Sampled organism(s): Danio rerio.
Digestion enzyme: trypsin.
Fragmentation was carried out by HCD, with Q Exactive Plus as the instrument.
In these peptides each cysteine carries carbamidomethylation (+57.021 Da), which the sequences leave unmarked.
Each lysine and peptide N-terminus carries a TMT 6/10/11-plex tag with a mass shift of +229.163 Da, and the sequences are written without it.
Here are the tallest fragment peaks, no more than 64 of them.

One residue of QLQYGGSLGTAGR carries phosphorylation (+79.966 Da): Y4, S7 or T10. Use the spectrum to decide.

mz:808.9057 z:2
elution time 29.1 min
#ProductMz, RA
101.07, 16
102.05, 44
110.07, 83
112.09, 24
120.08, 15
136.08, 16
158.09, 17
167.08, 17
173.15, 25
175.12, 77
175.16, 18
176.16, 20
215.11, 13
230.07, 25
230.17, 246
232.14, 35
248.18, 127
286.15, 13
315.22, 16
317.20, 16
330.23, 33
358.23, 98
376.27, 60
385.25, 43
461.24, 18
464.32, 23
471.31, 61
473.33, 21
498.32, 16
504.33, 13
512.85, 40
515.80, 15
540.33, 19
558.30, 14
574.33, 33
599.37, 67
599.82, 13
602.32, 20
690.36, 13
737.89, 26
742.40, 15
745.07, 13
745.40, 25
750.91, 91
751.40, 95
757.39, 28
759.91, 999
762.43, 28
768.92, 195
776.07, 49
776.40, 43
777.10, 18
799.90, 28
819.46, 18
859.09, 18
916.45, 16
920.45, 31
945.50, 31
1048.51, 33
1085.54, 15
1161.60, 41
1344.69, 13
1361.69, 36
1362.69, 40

Placement on S7 fits b4 at 762.43 and b5 at 819.46; placement on Y4 does not. The ion evidence from y5 at 461.24 and y6 at 574.33 matches a modified S7 and not a modification on T10. Site = S7; peptide = QLQYGGS[Phospho]LGTAGR.

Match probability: 99%
Peaks accounted for: 175.12 y1 +R, 232.14 y2 +G, 461.24 y5 +GTA, 574.33 y6 +L, 358.23 b1 +Q, 471.31 b2 +L, 599.37 b3 +Q, 762.43 b4 +Y, 819.46 b5 +G, 158.09 y1-NH3, 215.11 y2-NH3, 286.15 y3-NH3, 757.39 y9-H3PO4, 920.45 y10-H3PO4, 1048.51 y11-H3PO4, 1161.60 y12-H3PO4, 745.40 b4-NH3, 945.50 b7-H3PO4, 330.23 a1, 759.91 precursor-H3PO4²⁺, 799.90 precursor-H2O²⁺, 101.07 Q immonium, 112.09 R-NH3 immonium, 136.08 Y immonium, 230.17 tag ion